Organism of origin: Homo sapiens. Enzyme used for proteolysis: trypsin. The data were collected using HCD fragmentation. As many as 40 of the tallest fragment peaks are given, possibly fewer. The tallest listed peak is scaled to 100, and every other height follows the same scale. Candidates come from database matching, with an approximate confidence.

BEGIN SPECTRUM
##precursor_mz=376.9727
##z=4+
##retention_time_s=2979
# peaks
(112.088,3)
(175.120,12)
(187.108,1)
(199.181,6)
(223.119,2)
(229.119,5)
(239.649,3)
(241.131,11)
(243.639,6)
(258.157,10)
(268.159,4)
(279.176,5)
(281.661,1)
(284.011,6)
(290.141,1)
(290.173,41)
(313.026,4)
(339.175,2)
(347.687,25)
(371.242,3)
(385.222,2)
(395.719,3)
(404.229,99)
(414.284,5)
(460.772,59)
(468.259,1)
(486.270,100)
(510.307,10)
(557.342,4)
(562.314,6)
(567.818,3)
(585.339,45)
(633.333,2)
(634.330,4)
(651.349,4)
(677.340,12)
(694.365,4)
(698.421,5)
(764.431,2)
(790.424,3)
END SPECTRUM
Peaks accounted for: {"175.120": "y1 +R", "239.649": "y3 2+ +FR", "290.173": "y4 2+ +T", "694.365": "y5 +D", "347.687": "y5 2+", "404.229": "y6 2+ +L", "460.772": "y7 2+ +L", "510.307": "y8 2+ +V", "567.818": "y9 2+ +D", "258.157": "b2 +TR", "371.242": "b3 +I", "486.270": "b4 +D", "243.639": "b4 2+", "585.339": "b5 +V", "698.421": "b6 +L", "562.314": "y4-NH3", "281.661": "y4-NH3 2+", "677.340": "y5-NH3", "339.175": "y5-NH3 2+", "790.424": "y6-NH3", "395.719": "y6-NH3 2+", "241.131": "b2-NH3", "468.259": "b4-H2O", "557.342": "a5", "229.119": "int. ID", "385.222": "int. RID", "112.088": "Imm-R-NH3"}
What it could be:
  TRIDVLLDTFRR: 99%
Modifications: none
Theoretical neutral mass: 1503.8522 Da
Explained intensity: 91%
Bonds covered: 9 of 11
Protein match: Activating signal cointegrator 1 complex subunit 1 (ASCC1, Q8N9N2)
Measured neutral mass: 1503.862 Da